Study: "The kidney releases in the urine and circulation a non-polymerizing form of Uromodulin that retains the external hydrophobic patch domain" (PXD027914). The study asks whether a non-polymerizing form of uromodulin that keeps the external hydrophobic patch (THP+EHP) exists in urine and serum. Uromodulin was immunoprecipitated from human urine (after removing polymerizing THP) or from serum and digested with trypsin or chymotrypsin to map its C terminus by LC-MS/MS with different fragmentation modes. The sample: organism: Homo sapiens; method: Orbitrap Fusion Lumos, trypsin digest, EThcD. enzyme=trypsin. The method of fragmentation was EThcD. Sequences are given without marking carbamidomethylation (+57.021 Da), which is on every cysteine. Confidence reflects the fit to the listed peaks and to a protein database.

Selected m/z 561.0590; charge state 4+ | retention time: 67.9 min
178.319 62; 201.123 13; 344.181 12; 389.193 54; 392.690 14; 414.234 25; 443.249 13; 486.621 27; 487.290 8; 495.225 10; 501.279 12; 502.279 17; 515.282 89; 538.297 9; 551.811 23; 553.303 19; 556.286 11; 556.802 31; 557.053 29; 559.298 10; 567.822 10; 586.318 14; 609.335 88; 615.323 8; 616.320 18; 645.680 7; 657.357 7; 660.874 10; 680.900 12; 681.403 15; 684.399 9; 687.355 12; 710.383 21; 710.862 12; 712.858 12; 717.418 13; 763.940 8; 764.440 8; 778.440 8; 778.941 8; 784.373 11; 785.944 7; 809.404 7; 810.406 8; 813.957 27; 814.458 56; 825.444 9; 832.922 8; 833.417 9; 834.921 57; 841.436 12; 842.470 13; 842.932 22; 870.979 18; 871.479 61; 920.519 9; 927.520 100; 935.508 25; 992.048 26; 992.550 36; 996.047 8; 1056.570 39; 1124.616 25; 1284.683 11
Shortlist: {"YAHLGGANPPIIVIHGNQIEK": "very high"}
PTMs: none
Elemental formula: C102H161N29O28
Calculated monoisotopic mass: 2240.2066 Da
Explained intensity: 55%
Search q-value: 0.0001
Measured neutral mass: 2240.207 Da
Stretches of unproven order: Y1-A2, P10-I11, I12-V13
Assigned peaks:
344.181	c7(2+)
389.193	c3
392.690	b8(2+)
486.621	y13(3+)
501.279	z4
502.279	c4
556.802	parent-NH3(4+)
557.053	parent-NH3(4+) isotope
559.298	c5
567.822	z10(2+)
615.323	z5
616.320	c6
660.874	c13(2+)
680.900	y12(2+)
681.403	y12(2+) isotope
687.355	c7
717.418	c14(2+)
778.440	z14(2+)
778.941	z14(2+) isotope
784.373	b8
785.944	c15(2+)
809.404	z7
810.406	z7+H
813.957	z15(2+)
814.458	c16(2+)
842.470	z16(2+)
870.979	z17(2+)
871.479	c17(2+)
927.520	z18(2+)
935.508	c18(2+)
992.048	c19(2+)
992.550	c19(2+) isotope
996.047	z19(2+)
1056.570	c20(2+)